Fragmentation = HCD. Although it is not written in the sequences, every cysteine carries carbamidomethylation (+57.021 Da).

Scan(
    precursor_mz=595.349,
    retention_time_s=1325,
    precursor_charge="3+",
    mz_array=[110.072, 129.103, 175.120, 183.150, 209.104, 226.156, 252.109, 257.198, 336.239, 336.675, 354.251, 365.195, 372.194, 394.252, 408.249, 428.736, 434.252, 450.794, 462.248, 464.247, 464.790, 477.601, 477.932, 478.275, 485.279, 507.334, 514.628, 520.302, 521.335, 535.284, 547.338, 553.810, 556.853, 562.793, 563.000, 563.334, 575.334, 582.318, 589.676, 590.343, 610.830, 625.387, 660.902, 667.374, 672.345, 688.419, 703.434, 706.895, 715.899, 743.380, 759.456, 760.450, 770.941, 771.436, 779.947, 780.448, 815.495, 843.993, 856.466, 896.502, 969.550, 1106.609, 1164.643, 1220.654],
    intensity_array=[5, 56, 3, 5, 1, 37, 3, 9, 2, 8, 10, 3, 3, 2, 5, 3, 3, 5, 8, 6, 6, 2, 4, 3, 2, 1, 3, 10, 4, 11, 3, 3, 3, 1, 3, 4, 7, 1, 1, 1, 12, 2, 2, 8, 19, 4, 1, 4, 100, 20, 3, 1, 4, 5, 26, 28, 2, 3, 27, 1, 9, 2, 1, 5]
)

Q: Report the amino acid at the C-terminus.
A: Arginine, i.e. R.

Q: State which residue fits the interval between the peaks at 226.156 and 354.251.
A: It works out to 128.095, which fits lysine (K) (residue mass 128.095).

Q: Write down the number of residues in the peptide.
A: Residues: 17.

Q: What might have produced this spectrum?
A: PKKPIGGHILAHASTTR - firm

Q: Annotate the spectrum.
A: 175.12 is y1 | 464.25 is y4 | 535.28 is y5 | 672.35 is y6 | 336.68 is y6^2 | 743.38 is y7 | 372.19 is y7^2 | 856.47 is y8 | 428.74 is y8^2 | 969.55 is y9 | 485.28 is y9^2 | 1106.61 is y10 | 553.81 is y10^2 | 582.32 is y11^2 | 1220.65 is y12 | 610.83 is y12^2 | 667.37 is y13^2 | 715.90 is y14^2 | 477.60 is y14^3 | 779.95 is y15^2 | 520.30 is y15^3 | 843.99 is y16^2 | 563.00 is y16^3 | 226.16 is b2 | 354.25 is b3 | 815.50 is b8 | 408.25 is b8^2 | 464.79 is b9^2 | 521.34 is b10^2 | 556.85 is b11^2 | 625.39 is b12^2 | 660.90 is b13^2 | 706.90 is y14-18^2 | 770.94 is y15-18^2 | 771.44 is y15-17^2 | 336.24 is b3-18 | 589.68 is p-17^3 | 209.10 is internal-AH | 252.11 is internal-GGH | 257.20 is internal-KK | 365.20 is internal-IGGH | 462.25 is internal-PIGGH | 575.33 is internal-PIGGHI | 110.07 is immonium H | 477.93 is y14^3+i | 563.33 is y16^3+i | 780.45 is y15^2+i